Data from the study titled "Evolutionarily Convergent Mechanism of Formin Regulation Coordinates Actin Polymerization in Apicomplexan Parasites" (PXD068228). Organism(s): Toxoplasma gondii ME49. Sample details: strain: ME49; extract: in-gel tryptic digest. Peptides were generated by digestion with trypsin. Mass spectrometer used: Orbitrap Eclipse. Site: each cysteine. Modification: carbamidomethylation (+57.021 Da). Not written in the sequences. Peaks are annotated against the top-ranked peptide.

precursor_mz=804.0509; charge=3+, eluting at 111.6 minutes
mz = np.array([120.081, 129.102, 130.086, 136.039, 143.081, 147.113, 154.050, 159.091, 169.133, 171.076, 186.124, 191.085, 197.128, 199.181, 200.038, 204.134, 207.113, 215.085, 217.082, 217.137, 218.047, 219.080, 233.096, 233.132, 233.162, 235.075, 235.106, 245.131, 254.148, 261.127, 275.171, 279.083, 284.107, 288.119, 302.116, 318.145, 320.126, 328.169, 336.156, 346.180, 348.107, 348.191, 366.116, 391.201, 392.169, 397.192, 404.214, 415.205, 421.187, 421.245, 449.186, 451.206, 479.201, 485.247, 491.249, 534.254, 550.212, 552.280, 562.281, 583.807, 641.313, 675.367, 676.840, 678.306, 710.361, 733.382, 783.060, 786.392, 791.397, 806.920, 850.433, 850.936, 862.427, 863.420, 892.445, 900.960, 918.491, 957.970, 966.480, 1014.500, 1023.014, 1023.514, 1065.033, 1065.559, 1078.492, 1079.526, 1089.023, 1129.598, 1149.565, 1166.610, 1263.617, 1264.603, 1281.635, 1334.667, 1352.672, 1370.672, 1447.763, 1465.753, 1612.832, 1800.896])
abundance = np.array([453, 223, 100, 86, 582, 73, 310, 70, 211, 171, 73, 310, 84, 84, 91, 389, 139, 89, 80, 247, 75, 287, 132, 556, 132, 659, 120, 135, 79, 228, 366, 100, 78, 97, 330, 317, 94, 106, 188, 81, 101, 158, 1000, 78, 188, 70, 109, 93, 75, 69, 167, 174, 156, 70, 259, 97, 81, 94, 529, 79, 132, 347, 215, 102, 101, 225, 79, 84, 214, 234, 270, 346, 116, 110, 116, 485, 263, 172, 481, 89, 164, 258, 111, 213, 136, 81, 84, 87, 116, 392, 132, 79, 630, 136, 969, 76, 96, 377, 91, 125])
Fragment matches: b3 = 366.116 | y13 = 1352.672 | b2 = 235.075 | y12 = 1281.635 | y6 = 562.281 | y17(2+) = 900.960 | y18(2+) = 966.480 | imm. F = 120.081 | y11 = 1166.610 | y2 = 204.134 | y14 = 1465.753 | y3 = 275.171 | y7 = 675.367 | y16(2+)+i = 850.936 | b3-64 = 302.116 | internal-TSF-18 = 318.145 | y16(2+) = 850.433 | y9 = 918.491 | y5 = 491.249 | y19(2+)+i = 1023.514 | internal-MI-28 = 217.137 | y15(2+) = 806.920 | y14(2+) = 733.382 | y1-18 = 129.102 | y13(2+) = 676.840 | y10 = 1065.559 | internal-TSF = 336.156 | internal-M(+15.99)MI = 392.169 | a4 = 451.206 | y18-17(2+) = 957.970 | b2-64 = 171.076 | y19(2+) = 1023.014 | internal-SFI = 348.191 | b4 = 479.201 | internal-SF-28 = 207.113 | y13-18 = 1334.667 | internal-MI = 245.131 | y12(2+) = 641.313 | internal-MT = 233.096 | y12-18 = 1263.617 | y17 = 1800.896 | internal-SF = 235.106 | y11-17 = 1149.565 | y17-17(2+) = 892.445 | y4 = 404.214 | internal-IMT-18 = 328.169 | b3-18 = 348.107 | y1-17 = 130.086 | internal-M(+15.99)M = 279.083 | internal-ADT = 288.119 | y14-18 = 1447.763 | internal-MTS = 320.126 | b4-64 = 415.205 | y15 = 1612.832 | internal-MT-18 = 215.085 | y19-17(2+) = 1014.500 | y20-18(2+) = 1079.526 | internal-IMT = 346.180 | internal-DT = 217.082 | y12-17 = 1264.603 | y11(2+) = 583.807 | internal-FDK = 391.201 | y2-18 = 186.124 | y1 = 147.113
Matches:
* SM(+15.99)MIMTSFIADTFDKIASEAGK: 85%
* SMM(+15.99)IMTSFIADTFDKIASEAGK: 15%
Too few site-determining ions to place the modification firmly.
Modifications: oxidation on M2 | Formula: C104H168N24O35S3 | Monoisotopic mass: 2409.1266 Da | Intensity explained: 74% | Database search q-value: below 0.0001 | Neutral mass: 2409.131 Da | Residues the ladder does not order: S1-M2, D14-K15